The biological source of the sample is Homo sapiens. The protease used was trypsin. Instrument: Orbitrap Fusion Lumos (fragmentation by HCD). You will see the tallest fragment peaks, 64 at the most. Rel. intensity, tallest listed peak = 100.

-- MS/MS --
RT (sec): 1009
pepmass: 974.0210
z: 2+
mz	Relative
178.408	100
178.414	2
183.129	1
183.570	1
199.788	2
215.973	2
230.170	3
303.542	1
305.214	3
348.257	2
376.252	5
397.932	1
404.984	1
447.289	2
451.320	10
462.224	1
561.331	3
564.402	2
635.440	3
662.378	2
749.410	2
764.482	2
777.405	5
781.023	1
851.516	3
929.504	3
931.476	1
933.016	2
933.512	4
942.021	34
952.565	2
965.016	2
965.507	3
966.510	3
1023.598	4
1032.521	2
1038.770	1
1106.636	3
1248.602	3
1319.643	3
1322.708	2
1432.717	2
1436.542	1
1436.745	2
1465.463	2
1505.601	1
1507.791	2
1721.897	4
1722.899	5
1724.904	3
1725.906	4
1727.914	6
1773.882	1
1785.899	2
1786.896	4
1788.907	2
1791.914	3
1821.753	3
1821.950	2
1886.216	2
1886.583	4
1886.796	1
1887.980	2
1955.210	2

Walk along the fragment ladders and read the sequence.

A neutral mass of 1946.027 Da follows from the precursor at m/z 974.0210 with charge 2+.

With water plus a proton (19.018) as the starting point, the y ladder from the C-terminus reads:
y1 451.320: +432.302 = K(+304.21)
y2 564.402: +113.082 = L/I
y3 635.440: +71.038 = A
y4 764.482: +129.042 = E
y5 851.516: +87.034 = S
y6 952.565: +101.049 = T
y7 1023.598: +71.033 = A
Delta mass, final y ion to intact peptide (MH+): 923.44 = an unread stretch

b ladder (N-terminus first), start = proton (1.007):
b1 376.252: +375.245 = A with the terminal +304.21
b2 447.289: +71.037 = A
b3 561.331: +114.042 = N
b4 662.378: +101.047 = T
b5 777.405: +115.027 = D

Given the precursor mass, the b ion at 777.405 and the y ion at 1023.598 break bonds that are 147.04 apart: M(+15.99)

Answer: the peptide is (tmtpro)-AANTDM(ox)ATSEALK(tmtpro), with calculated mass 1946.028 Da. The mass differences alone cannot distinguish L from I.

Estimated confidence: secure
Fragment matches:
- 305.21: whole tag
- 348.26: a1
- 376.25: b1
- 447.29: b2
- 451.32: y1
- 561.33: b3
- 564.40: y2
- 635.44: y3
- 662.38: b4
- 749.41: a5
- 764.48: y4
- 777.41: b5
- 851.52: y5
- 931.48: b7-CH4SO
- 942.02: precursor-CH4SO 2+
- 952.57: y6
- 965.02: precursor-H2O 2+
- 965.51: precursor-NH3 2+
- 1023.60: y7
- 1032.52: b8-CH4SO
- 1106.64: y8-CH4SO
- 1248.60: b10-CH4SO
- 1319.64: b11-CH4SO
- 1322.71: y10-CH4SO
- 1432.72: b12-CH4SO
- 1436.75: y11-CH4SO
- 1507.79: y12-CH4SO